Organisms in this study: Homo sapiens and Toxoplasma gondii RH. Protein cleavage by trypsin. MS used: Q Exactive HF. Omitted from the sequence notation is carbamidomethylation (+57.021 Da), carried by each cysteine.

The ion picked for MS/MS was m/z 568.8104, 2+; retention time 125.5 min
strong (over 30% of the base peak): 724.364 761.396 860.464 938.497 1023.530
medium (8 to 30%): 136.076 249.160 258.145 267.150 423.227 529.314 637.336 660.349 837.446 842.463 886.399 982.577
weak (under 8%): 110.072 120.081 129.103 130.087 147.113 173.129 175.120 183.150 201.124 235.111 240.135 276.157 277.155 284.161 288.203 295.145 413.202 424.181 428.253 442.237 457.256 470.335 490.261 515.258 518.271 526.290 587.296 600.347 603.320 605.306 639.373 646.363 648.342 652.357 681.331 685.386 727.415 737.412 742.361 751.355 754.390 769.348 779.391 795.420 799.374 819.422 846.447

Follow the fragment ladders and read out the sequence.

The 2+ precursor ion, m/z 568.8104, has neutral mass 1135.606 Da.

y series, read from the C-terminus, beginning at water plus a proton (19.018):
y1 175.120: +156.102 = R
y2 288.203: +113.083 = L/I
y 660.349: +372.146 = maybe W + W
y 761.396: +101.047 = T
y 860.464: +99.068 = V
y 1023.530: +163.066 = Y
From the last y ion up to MH+: 113.08 = L/I

Putting the steps together: LYVT[372.146 Da]LR. This is not a full sequence. Mass does not tell L from I, so L stands for either.

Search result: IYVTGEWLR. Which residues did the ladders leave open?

GEW accounts for the 372.146 gap (calc. 372.143).
Calculated mass 1135.603 Da; observed 1135.606 Da.

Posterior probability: 99%
Fragment annotation: 136.076 = imm Y, 173.129 = int VT-CO, 175.120 = y1, 201.124 = int VT, 240.135 = int VTG-H2O, 249.160 = a2, 258.145 = int VTG, 277.155 = b2, 288.203 = y2, 457.256 = y3-NH3, 660.349 = y5, 761.396 = y6, 860.464 = y7, 1023.530 = y8